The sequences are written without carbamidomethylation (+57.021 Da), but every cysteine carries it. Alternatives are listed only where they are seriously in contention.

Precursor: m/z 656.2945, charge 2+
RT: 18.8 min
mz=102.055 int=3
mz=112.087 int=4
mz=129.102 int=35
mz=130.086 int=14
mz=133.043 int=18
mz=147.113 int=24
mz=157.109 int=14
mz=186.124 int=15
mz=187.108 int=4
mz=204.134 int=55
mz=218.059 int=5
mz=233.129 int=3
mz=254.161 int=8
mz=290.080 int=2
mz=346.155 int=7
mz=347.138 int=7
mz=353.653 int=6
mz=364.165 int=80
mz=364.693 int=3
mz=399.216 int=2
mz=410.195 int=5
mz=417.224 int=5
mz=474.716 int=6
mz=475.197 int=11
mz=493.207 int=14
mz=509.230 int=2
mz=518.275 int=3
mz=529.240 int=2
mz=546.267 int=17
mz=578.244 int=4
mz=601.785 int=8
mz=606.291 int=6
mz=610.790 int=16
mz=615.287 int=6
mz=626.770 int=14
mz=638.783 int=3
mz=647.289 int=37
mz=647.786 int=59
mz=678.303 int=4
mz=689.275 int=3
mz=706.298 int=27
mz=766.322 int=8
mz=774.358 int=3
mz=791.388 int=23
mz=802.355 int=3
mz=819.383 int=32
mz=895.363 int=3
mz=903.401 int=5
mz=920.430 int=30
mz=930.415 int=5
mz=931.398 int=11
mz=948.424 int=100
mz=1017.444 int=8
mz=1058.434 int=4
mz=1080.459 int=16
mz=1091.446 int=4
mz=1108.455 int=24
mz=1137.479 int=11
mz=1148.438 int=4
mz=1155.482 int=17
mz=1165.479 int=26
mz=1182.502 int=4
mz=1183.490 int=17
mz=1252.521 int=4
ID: RPYECLECGK [very strong, 99%]
Modified residues: only the fixed ones
Molecular formula: C54H86N16O18S2
Precursor mass error: -0.2 ppm
Backbone bonds with an ion: 9 of 9
Peak assignments:
147.113,y1+ +K
204.134,y2+ +G
364.165,y3+ +C
493.207,y4+ +E
606.291,y5+ +L
766.322,y6+ +C
895.363,y7+ +E
1058.434,y8+ +Y
1155.482,y9+ +P
578.244,y9++
254.161,b2+ +RP
417.224,b3+ +Y
546.267,b4+ +E
706.298,b5+ +C
353.653,b5++
819.383,b6+ +L
410.195,b6++
948.424,b7+ +E
474.716,b7++
1108.455,b8+ +C
1165.479,b9+ +G
129.102,y1-H2O+
130.086,y1-NH3+
186.124,y2-H2O+
187.108,y2-NH3+
346.155,y3-H2O+
347.138,y3-NH3+
475.197,y4-H2O+
1137.479,y9-H2O+
399.216,b3-H2O+
529.240,b4-NH3+
689.275,b5-NH3+
802.355,b6-NH3+
930.415,b7-H2O+
931.398,b7-NH3+
518.275,a4+
678.303,a5+
791.388,a6+
920.430,a7+
1080.459,a8+
647.289,parent-H2O++
647.786,parent-NH3++
218.059,internal CG
290.080,internal EC
102.055,E immonium
112.087,R-NH3 immonium
133.043,C(cam) immonium

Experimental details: Sample details: run type: standard. These are HCD spectra. The sample consists of synthetic peptides.